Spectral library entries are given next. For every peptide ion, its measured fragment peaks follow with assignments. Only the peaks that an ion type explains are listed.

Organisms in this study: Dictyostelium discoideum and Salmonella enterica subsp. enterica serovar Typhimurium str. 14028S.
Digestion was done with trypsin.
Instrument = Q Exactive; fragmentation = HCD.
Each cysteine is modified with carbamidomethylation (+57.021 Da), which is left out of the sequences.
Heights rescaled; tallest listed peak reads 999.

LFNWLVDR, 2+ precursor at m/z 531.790
120.080 849 imm. F
158.092 26 y1-17
159.091 31 imm. W
175.118 492 y1
233.163 816 a2
261.158 229 b2
262.117 62 int(FN)
273.135 56 int(NW-28)
290.144 90 y2
301.127 69 int(NW)
336.175 22 y5-17^2
372.189 24 y3-17
375.202 134 b3
389.212 265 y3
414.209 70 int(NWL)
502.295 467 y4
523.273 110 prec-17^2
688.374 428 y5
785.387 144 y6-17
802.415 999 y6
932.453 60 y7-17
949.482 259 y7
Reliability: confident, 99%

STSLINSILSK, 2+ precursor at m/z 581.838
129.102 579 y1-18
130.085 286 y1-17
147.112 464 y1
161.091 793 a2
171.076 350 b2-18
173.128 462 int(SL-28)
183.111 73 int(SL-18)
189.086 517 b2
200.139 78 int(IN-28)
201.122 442 int(SL)
228.132 121 int(IN)
234.144 335 y2
258.108 828 b3-18
297.152 98 int(INS-18)
315.165 376 int(INS)
341.217 148 int(LIN)
347.228 366 y3
371.191 159 b4-18
547.338 128 y5
661.383 714 y6
774.471 999 y7
887.546 127 y8
957.557 86 y9-17
974.577 630 y9
Reliability: confident, 99%